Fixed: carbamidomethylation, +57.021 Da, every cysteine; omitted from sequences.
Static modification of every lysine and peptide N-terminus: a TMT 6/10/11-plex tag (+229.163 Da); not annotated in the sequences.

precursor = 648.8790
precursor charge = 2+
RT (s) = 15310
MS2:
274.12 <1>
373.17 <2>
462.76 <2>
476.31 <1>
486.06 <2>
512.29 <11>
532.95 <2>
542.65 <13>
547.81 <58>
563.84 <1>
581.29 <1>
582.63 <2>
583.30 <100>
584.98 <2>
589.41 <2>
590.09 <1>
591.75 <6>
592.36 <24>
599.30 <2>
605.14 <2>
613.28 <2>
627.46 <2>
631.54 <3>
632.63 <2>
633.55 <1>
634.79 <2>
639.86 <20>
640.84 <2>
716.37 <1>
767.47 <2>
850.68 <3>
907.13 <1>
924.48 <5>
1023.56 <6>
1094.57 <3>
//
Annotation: 639.86 parent-H2O(2+) | 924.48 b6 | 1023.56 b7 | 1094.57 b8
Possible identities:
  FGFPFVVAAL, good
Mods: only the fixed ones; Formula: C64[13C]4H98N11[15N]O13; Theoretical neutral mass: 1295.7481 Da; Precursor mass error: -3.6 ppm; Share of listed intensity explained: 12%; Bonds covered: 3 of 9; Organism: Rattus norvegicus; Precursor neutral mass: 1295.743 Da; Specificity: one end was not made by the enzyme; Order not shown by the fragments: F1-V6, A9-L10

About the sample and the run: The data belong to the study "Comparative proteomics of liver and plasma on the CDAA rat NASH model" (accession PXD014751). The sample material stems from Rattus norvegicus. Experimental condition: strain: Han Wistar (RjHan:WI); time: 12 weeks on diet; diet: CDAA and CSAA animals mixed in one TMT plex. Proteins were subjected to digestion with trypsin. MS instrument: Orbitrap Fusion Lumos | fragmentation: CID. Fragment tolerance: 0.5 m/z.